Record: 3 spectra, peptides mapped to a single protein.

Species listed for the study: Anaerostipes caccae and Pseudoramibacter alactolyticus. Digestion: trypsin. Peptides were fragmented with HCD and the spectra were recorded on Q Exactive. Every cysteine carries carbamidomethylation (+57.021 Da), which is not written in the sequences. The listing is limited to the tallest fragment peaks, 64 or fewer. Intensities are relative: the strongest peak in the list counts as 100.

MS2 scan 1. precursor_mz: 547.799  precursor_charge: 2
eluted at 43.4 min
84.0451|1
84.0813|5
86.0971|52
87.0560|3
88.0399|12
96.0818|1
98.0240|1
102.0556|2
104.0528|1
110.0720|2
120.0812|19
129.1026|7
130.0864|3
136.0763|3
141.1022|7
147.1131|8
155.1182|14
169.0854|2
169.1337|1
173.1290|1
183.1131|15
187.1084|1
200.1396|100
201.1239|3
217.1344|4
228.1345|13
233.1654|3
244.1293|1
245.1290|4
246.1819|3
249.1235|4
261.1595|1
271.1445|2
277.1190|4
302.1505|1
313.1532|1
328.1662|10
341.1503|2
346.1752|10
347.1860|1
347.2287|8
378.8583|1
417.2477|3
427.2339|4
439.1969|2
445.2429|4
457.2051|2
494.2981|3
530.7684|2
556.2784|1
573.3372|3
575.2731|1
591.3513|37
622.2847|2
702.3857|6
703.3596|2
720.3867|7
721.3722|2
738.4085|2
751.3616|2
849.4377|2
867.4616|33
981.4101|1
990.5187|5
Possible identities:
#1 NIFEPFTVK, near certain, 99%
Fragment ions:
147.1131,y1
246.1819,y2
347.2287,y3
494.2981,y4
591.3513,y5
720.3867,y6
867.4616,y7
228.1345,b2
129.1026,y1-H2O
130.0864,y1-NH3
573.3372,y5-H2O
702.3857,y6-H2O
87.0560,a1
200.1396,a2
173.1290,TV-CO internal
183.1131,TV-H2O internal
201.1239,TV internal
217.1344,PF-CO internal
233.1654,IF-CO internal
245.1290,PF internal
249.1235,FT internal
261.1595,IF internal
277.1190,FE internal
328.1662,PFT-H2O internal
346.1752,PFT internal
445.2429,PFTV internal
84.0451,imm(E-H2O)
84.0813,imm(K-NH3)
86.0971,imm(L/I)
102.0556,imm(E)
120.0812,imm(F)

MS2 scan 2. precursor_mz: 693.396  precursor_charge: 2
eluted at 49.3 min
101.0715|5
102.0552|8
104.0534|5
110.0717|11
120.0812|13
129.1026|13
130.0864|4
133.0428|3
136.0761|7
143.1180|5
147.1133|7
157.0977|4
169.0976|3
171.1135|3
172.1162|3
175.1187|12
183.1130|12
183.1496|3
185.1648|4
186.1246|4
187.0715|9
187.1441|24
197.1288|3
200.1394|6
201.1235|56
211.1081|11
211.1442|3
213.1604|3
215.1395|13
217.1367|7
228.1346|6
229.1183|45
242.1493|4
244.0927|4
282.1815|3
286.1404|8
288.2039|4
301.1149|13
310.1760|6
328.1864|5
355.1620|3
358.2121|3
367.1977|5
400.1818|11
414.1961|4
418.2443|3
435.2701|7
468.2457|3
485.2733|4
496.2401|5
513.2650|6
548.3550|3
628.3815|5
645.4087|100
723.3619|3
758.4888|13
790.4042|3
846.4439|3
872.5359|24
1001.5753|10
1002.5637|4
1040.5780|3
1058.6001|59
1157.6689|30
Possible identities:
#1 EVVGENIPIFLR, near certain, 99%
Fragment ions:
175.1187,y1
288.2039,y2
435.2701,y3
548.3550,y4
645.4087,y5
758.4888,y6
872.5359,y7
1001.5753,y8
1058.6001,y9
1157.6689,y10
229.1183,b2
328.1864,b3
418.2443,y3-NH3
628.3815,y5-NH3
211.1081,b2-H2O
310.1760,b3-H2O
367.1977,b4-H2O
496.2401,b5-H2O
723.3619,b7-H2O
102.0552,a1
201.1235,a2
129.1026,VG-CO internal
157.0977,VG internal
183.1496,IP-CO internal
187.0715,GE internal
200.1394,NI-CO internal
211.1442,IP internal
228.1346,NI internal
244.0927,EN internal
286.1404,VGE internal
301.1149,GEN internal
358.2121,PIF internal
400.1818,VGEN internal
414.1961,GENI internal
120.0812,imm(F)

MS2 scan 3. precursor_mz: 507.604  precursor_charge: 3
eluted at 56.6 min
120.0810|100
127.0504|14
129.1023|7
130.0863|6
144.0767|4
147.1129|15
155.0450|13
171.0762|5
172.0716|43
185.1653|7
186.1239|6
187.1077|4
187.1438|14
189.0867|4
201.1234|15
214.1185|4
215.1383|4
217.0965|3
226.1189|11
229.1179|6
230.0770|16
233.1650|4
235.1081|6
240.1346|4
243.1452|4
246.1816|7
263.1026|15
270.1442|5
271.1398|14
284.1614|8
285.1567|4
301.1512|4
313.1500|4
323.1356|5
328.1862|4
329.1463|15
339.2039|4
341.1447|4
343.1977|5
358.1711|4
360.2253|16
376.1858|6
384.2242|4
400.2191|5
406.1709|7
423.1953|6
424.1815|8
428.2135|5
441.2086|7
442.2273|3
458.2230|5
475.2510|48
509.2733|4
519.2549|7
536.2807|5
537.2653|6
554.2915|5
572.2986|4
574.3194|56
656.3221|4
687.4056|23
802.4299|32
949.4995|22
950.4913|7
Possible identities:
#1 GNVSTIFDLVDNVK, near certain, 99%
Fragment ions:
147.1129,y1
246.1816,y2
360.2253,y3
475.2510,y4
574.3194,y5
687.4056,y6
802.4299,y7
949.4995,y8
172.0716,b2
271.1398,b3
358.1711,b4
572.2986,b6
129.1023,y1-H2O
130.0863,y1-NH3
343.1977,y3-NH3
458.2230,y4-NH3
155.0450,b2-NH3
341.1447,b4-NH3
441.2086,b5-H2O
554.2915,b6-H2O
144.0767,a2
243.1452,a3
171.0762,ST-H2O internal
186.1239,NV-CO internal
187.1077,VS internal
187.1438,TI-CO internal
189.0867,ST internal
201.1234,DL-CO internal
214.1185,NV internal
215.1383,TI internal
229.1179,DL internal
230.0770,DN internal
235.1081,FD-CO internal
263.1026,FD internal
301.1512,NVS internal
328.1862,DLV internal
329.1463,VDN internal
376.1858,IFD internal
428.2135,VDNV internal
442.2273,LVDN internal
120.0810,imm(F)

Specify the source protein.
Pyridine nucleotide-disulfide oxidoreductase (ANACAC_01731, B0MDT8, Anaerostipes caccae).

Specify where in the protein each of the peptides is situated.
NIFEPFTVK (13-21), EVVGENIPIFLR (218-229), GNVSTIFDLVDNVK (499-512).

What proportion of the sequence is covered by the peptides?
Sequence coverage is 5% (35 of 668 residues).